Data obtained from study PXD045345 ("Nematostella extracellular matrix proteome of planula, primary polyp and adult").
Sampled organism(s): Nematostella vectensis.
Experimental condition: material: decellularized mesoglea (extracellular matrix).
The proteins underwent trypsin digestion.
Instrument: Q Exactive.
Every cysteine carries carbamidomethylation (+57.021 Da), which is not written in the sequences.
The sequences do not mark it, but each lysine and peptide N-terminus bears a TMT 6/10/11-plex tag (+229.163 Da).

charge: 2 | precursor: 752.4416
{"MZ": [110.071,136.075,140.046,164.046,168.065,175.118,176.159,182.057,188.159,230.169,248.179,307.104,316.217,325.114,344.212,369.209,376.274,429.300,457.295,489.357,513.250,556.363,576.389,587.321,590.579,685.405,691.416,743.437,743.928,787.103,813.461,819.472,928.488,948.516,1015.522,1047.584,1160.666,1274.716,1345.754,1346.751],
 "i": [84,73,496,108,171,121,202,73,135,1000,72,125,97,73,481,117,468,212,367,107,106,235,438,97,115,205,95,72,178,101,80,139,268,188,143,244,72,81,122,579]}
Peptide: NIVEQDSLK - 0.99
Chemical formula: C60[13C]8H116N14[15N]2O21; Calculated mass: 1502.8710 Da; Precursor error: -1.6 ppm; Explained intensity: 63%; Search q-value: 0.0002; Protein match: ATPase ASNA1 homolog (v1g161623, A7RQM5); Position in protein: 20-28; Neutral mass: 1502.869 Da; Residues whose order the peaks leave open: none
Fragment annotation: {"230.169": "intact tag", "344.212": "b1", "376.274": "y1", "576.389": "y3", "457.295": "b2", "928.488": "b6", "1047.584": "y7", "556.363": "b3", "429.300": "a2", "685.405": "b4", "948.516": "y6", "743.928": "prec-NH3^2", "1015.522": "b7", "819.472": "y5", "489.357": "y2", "316.217": "a1", "691.416": "y4", "813.461": "b5", "1160.666": "y8", "743.437": "prec-H2O^2"}